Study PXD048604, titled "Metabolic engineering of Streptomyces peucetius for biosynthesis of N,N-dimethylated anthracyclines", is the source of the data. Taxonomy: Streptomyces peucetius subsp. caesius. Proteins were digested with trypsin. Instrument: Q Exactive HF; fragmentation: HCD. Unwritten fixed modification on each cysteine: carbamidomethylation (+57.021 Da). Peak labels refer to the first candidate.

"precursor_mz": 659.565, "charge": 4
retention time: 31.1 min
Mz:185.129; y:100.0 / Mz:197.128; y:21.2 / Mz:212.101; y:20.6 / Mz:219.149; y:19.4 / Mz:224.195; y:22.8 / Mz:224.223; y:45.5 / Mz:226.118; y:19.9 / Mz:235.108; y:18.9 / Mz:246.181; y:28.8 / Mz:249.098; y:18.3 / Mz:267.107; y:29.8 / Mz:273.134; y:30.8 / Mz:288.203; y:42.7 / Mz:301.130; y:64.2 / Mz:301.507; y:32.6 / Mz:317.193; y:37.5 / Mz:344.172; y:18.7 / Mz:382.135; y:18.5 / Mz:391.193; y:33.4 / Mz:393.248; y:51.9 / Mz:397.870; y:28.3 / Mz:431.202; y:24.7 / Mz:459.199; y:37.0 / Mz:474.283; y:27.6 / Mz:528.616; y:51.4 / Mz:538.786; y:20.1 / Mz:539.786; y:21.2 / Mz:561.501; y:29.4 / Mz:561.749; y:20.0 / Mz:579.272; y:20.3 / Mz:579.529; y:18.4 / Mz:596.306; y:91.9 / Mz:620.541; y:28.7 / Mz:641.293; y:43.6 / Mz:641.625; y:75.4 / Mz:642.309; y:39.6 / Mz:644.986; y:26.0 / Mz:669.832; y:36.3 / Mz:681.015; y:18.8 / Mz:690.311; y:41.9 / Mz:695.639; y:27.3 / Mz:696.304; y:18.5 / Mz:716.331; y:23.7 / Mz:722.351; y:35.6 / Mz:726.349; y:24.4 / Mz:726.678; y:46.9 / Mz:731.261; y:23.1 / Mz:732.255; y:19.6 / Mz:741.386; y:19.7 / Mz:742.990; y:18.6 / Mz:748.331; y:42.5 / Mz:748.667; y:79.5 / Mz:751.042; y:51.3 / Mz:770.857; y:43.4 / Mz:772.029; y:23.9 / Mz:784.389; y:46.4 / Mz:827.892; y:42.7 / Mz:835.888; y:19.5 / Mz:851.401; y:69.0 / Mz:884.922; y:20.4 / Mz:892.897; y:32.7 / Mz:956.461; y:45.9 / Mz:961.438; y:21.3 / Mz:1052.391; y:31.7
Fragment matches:
197.128 y3 2+
246.181 y2
393.248 y3
431.202 a4
459.199 b4
528.616 y14 3+
644.986 y17 3+
726.349 y19 3+
726.678 y19 3+ isotope
748.331 b20 3+
748.667 b20 3+ isotope
772.029 y20 3+
1052.391 b9
Best candidate: SAYHEDAYDDRGVIRGNAHDFVK
Confidence: fairly high
Modified residues: none
Calculated monoisotopic mass: 2634.2211 Da
Bonds covered: 6 of 22
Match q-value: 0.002
Neutral mass: 2634.231 Da